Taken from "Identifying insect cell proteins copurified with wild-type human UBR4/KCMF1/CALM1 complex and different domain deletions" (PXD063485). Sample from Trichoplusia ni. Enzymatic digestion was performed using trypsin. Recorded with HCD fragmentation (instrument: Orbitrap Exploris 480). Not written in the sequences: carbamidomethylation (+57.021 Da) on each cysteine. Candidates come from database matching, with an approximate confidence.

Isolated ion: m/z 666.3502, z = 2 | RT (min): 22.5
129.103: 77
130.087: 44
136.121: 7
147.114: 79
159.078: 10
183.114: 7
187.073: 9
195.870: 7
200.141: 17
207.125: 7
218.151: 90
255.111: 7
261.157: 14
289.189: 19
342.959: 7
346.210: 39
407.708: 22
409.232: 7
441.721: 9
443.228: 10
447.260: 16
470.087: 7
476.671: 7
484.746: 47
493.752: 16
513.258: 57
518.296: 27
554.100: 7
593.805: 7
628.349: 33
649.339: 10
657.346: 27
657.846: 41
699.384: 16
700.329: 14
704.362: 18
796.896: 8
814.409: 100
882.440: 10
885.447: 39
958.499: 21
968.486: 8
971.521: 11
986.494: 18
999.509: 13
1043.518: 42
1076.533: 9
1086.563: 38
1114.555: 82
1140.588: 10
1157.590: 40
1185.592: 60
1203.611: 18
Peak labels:
- y1-H2O, 129.103
- y1-NH3, 130.087
- y1, 147.114
- internal TG, 159.078
- internal DA, 187.073
- y2-H2O, 200.141
- y2, 218.151
- y3, 289.189
- y4, 346.210
- b8²⁺, 407.708
- b9²⁺, 443.228
- y5, 447.260
- b10-H2O²⁺, 484.746
- b10²⁺, 493.752
- b11-H2O²⁺, 513.258
- y6, 518.296
- b6, 628.349
- precursor-H2O²⁺, 657.346
- precursor-NH3²⁺, 657.846
- b7, 699.384
- y8, 704.362
- b8, 814.409
- b9, 885.447
- a10, 958.499
- b10-H2O, 968.486
- b10, 986.494
- b11, 1043.518
- y12, 1076.533
- a12, 1086.563
- b12, 1114.555
- y13-H2O, 1157.590
- b13, 1185.592
Peptide candidates:
1. RVGLSDADATGAAK (very high, 99%)
PTMs: none; Precursor error: +1.3 ppm; Backbone bonds with an ion: 9 of 13; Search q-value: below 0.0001; Protein's organism: Trichoplusia ni; Residues the ladder does not order: R1-V2, G3-D6